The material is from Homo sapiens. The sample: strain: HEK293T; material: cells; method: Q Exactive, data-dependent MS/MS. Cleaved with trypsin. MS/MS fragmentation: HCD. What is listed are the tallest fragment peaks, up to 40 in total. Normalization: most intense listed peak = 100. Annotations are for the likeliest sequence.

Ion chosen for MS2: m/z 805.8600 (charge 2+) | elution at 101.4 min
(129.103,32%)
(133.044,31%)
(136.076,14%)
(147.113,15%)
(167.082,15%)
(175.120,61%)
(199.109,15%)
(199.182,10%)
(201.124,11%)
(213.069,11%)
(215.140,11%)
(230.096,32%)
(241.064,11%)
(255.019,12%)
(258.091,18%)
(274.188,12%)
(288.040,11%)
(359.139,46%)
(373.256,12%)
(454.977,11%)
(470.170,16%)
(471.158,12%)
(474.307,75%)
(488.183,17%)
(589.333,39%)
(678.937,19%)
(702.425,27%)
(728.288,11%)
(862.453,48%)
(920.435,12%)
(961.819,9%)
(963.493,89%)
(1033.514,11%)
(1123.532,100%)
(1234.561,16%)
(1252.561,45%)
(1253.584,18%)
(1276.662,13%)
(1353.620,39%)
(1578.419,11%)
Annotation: 175.120 [y1 +R], 274.188 [y2 +V], 373.256 [y3 +V], 474.307 [y4 +T], 589.333 [y5 +D], 702.425 [y6 +L], 862.453 [y7 +C[+57.0215]], 963.493 [y8 +T], 1123.532 [y9 +C[+57.0215]], 1252.561 [y10 +E], 1353.620 [y11 +T], 258.091 [b2 +C[+57.0215]P], 359.139 [b3 +T], 488.183 [b4 +E], 1234.561 [y10-H2O], 470.170 [b4-H2O], 133.044 [a1], 230.096 [a2], 199.109 [internal PT], 201.124 [internal TV]
Sequences that fit:
#1 C[+57.0215]PTEC[+57.0215]TC[+57.0215]LDTVVR - 90%
Chemical formula: C63H107N19O24S3; Bond coverage: 11 of 12; Protein: Slit homolog 2 protein (SLIT2, O94813); Residues: 727-739; Precursor neutral mass: 1609.705 Da; Residues whose order the peaks leave open: C1-P2